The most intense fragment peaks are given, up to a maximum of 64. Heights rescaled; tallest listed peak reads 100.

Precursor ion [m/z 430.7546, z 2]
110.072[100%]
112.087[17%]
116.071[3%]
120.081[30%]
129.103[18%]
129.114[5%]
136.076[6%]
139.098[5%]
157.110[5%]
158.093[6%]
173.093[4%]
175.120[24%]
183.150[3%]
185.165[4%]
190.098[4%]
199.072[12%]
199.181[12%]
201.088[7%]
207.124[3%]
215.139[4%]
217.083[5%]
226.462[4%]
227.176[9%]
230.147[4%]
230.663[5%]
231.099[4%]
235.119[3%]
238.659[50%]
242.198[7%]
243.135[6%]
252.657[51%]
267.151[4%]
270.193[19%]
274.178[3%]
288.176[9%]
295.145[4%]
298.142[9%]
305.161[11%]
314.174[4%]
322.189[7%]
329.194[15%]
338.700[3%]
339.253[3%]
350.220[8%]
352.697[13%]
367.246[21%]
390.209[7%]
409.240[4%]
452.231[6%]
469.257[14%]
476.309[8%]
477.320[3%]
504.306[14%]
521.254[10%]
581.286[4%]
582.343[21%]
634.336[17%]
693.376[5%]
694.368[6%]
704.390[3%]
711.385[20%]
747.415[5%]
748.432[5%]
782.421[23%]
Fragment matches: 175.120 (y1 +R); 390.209 (y4 +GGT); 521.254 (y5 +M); 634.336 (y6 +I); 747.415 (y7 +L); 227.176 (b2 +IL); 157.110 (y1-H2O); 158.093 (y1-NH3); 199.181 (a2); 112.087 (imm. R-NH3); 129.114 (imm. R)
Interpretation: ILIMGGTR
Conf.: highly likely
Lower-ranked matches: none
Modifications: none
Formula: C37H69N11O10S
Calculated mass: 859.4950 Da
Stretches of unproven order: G5-T7

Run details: Digestion protease: trypsin. How were the ions fragmented? By HCD.